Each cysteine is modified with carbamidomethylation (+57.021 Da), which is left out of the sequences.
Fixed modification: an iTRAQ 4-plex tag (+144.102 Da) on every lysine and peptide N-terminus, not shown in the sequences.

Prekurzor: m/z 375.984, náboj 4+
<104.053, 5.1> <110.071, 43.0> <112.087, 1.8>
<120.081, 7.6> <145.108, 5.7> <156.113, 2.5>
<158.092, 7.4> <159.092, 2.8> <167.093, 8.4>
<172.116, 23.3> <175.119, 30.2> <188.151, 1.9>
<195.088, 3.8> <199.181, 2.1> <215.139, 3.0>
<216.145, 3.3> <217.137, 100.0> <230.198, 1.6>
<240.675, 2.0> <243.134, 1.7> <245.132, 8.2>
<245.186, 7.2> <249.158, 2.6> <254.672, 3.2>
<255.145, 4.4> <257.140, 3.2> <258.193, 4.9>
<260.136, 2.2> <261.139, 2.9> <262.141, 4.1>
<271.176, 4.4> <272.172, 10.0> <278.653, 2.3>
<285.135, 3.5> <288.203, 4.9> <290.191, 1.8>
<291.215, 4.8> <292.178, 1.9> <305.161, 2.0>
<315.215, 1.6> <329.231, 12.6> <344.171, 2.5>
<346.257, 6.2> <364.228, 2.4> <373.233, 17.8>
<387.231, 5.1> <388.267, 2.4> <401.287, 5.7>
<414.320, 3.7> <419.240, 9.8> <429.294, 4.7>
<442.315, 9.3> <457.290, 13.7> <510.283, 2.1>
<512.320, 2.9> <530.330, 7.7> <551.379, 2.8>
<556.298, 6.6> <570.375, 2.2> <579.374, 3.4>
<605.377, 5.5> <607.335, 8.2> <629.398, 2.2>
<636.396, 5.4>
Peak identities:
| m/z | ion |
|---|---|
| 175.119 | y1 |
| 288.203 | y2 |
| 401.287 | y3 |
| 530.330 | y4 |
| 629.398 | y5 |
| 216.145 | b1 |
| 329.231 | b2 |
| 442.315 | b3 |
| 579.374 | b4 |
| 290.191 | b4^2 |
| 636.396 | b5 |
| 387.231 | b6^2 |
| 158.092 | y1-NH3 |
| 271.176 | y2-NH3 |
| 512.320 | y4-H2O |
| 188.151 | a1 |
| 414.320 | a3 |
| 551.379 | a4 |
| 110.071 | imm(H) |
| 112.087 | imm(R-NH3) |
| 145.108 | whole tag |
Proposed sequence: ALLHGHVVELLR - near certain
PTMs: only the fixed ones
Intensity explained: 34%
Protein's organism: Mus musculus
Order not shown by the fragments: none

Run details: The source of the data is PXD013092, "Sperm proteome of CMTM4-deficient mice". Sample species: Mus musculus. The sample: material: sperm; itraq mix: Cmtm4 knockout and wild type. The enzyme used for digestion was trypsin. Analysis was carried out on Q Exactive.